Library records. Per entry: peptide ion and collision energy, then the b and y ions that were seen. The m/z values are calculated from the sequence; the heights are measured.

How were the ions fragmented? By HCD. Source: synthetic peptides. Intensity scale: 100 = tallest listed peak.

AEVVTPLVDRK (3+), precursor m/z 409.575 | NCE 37
147.113 14 [y1]; 201.087 59 [b2]; 300.155 9 [b3]; 303.214 34 [y2];
315.700 3 [y5++]; 364.227 76 [y6++]; 414.751 11 [y7++]; 418.241 24 [y3];
500.271 11 [b5]; 517.309 75 [y4]; 630.393 54 [y5]; 710.408 8 [b7];
727.446 100 [y6]; 828.494 31 [y7]; 927.562 7 [y8]

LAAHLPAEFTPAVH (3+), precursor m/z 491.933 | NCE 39
156.077 100 [y1]; 185.128 5 [b2]; 212.121 19 [y4++]; 253.658 1 [b5++];
255.145 30 [y2]; 262.645 2 [y5++]; 302.184 1 [b6++]; 326.182 12 [y3];
337.703 1 [b7++]; 393.224 47 [b4]; 402.224 1 [b8++]; 423.235 42 [y4];
484.745 1 [y9++]; 506.309 37 [b5]; 524.283 6 [y5]; 526.282 1 [b10++];
603.361 2 [b6]; 645.336 1 [y12++]; 671.351 1 [y6]; 674.398 5 [b7];
800.394 1 [y7]; 803.441 6 [b8]; 871.431 1 [y8]; 950.509 2 [b9];
968.484 1 [y9]; 1081.568 1 [y10]

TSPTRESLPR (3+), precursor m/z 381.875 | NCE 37
136.589 1 [y2++]; 175.119 36 [y1]; 189.087 22 [b2]; 193.132 1 [y3++];
272.172 31 [y2]; 286.140 6 [b3]; 379.219 11 [y6++]; 385.256 8 [y3];
429.743 66 [y7++]; 472.288 28 [y4]; 478.270 100 [y8++]; 485.254 1 [b9++];
521.786 16 [y9++]; 543.289 9 [b5]; 601.330 28 [y5]; 757.432 1 [y6]

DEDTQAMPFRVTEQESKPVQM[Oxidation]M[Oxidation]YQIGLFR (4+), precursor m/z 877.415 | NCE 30
175.119 34 [y1]; 245.077 100 [b2]; 322.187 16 [y2]; 360.104 58 [b3];
461.151 39 [b4]; 492.293 57 [y4]; 589.210 9 [b5]; 605.377 35 [y5];
659.818 11 [y10++]; 660.247 27 [b6]; 733.436 30 [y6]; 757.878 24 [y12++];
865.442 9 [y14++]; 896.499 37 [y7]; 973.484 11 [y24+++]; 993.992 11 [y16++];
1043.534 17 [y8]; 1058.514 8 [y17++]; 1190.570 17 [y9]; 1318.628 14 [y10];
1514.749 9 [y12]

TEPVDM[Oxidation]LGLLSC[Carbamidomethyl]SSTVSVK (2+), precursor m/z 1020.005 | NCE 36
147.113 58 [y1]; 231.098 67 [b2]; 246.181 23 [y2]; 328.150 17 [b3];
333.213 100 [y3]; 432.282 39 [y4]; 533.329 29 [y5]; 620.361 30 [y6];
689.281 5 [b6]; 707.393 38 [y7]; 859.387 4 [b8]; 867.424 35 [y8];
954.456 100 [y9]; 1067.540 67 [y10]; 1180.624 23 [y11]; 1237.646 81 [y12];
1350.730 20 [y13]; 1612.792 6 [y15]

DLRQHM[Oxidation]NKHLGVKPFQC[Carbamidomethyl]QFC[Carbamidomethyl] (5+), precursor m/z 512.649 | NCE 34
179.048 100 [y1]; 229.118 4 [b2]; 325.672 3 [b5++]; 326.117 7 [y2];
385.219 3 [b3]; 392.861 1 [b9+++]; 399.190 2 [b6++]; 430.556 4 [b10+++];
449.563 1 [b11+++]; 456.211 1 [b7++]; 482.586 4 [b12+++]; 520.259 8 [b8++];
525.284 3 [b13+++]; 557.635 1 [b14+++]; 588.788 2 [b9++]; 606.658 5 [b15+++];
645.330 5 [b10++]; 649.344 6 [b16+++]; 650.337 4 [b5]; 673.841 1 [b11++];
702.688 3 [b17+++]; 723.375 7 [b12++]; 745.374 2 [b18+++]; 787.423 2 [b13++];
797.372 1 [b6]; 909.483 1 [b15++]

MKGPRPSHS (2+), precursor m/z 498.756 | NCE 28
260.143 10 [b2]; 369.188 7 [y7++]; 427.194 3 [y4]; 433.236 23 [y8++];
446.235 35 [b8++]; 570.318 4 [b5]; 680.347 13 [y6]; 737.369 100 [y7];
754.403 7 [b7]; 865.464 12 [y8]

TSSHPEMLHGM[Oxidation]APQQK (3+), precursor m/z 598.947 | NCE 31
147.113 17 [y1]; 189.087 10 [b2]; 275.171 10 [y2]; 413.178 31 [b4];
456.721 13 [y8++]; 500.283 17 [y4]; 539.243 13 [b10++]; 571.320 7 [y5];
612.760 16 [b11++]; 648.279 33 [b12++]; 691.831 100 [y12++]; 760.361 12 [y13++];
760.835 23 [b14++]; 770.314 10 [b7]; 775.377 27 [y7]; 883.398 30 [b8];
912.436 11 [y8]

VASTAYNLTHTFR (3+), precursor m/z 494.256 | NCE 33
171.113 100 [b2]; 175.119 50 [y1]; 258.145 16 [b3]; 322.187 16 [y2];
423.235 33 [y3]; 430.230 9 [b5]; 444.738 24 [y7++]; 526.270 41 [y8++];
560.294 46 [y4]; 561.788 43 [y9++]; 612.312 20 [y10++]; 655.828 48 [y11++];
661.342 70 [y5]; 691.347 37 [y12++]; 774.426 43 [y6]; 888.469 54 [y7];
1051.532 26 [y8]; 1122.569 17 [y9]

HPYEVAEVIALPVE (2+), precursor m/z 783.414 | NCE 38
148.060 25 [y1]; 235.119 23 [b2]; 247.129 24 [y2]; 344.182 100 [y3];
398.182 6 [b3]; 413.690 9 [b7++]; 457.266 9 [y4]; 463.224 10 [b8++];
527.225 6 [b4]; 626.293 10 [b5]; 697.330 6 [b6]; 826.373 45 [b7];
925.441 53 [b8]; 1038.526 15 [b9]; 1109.563 20 [b10]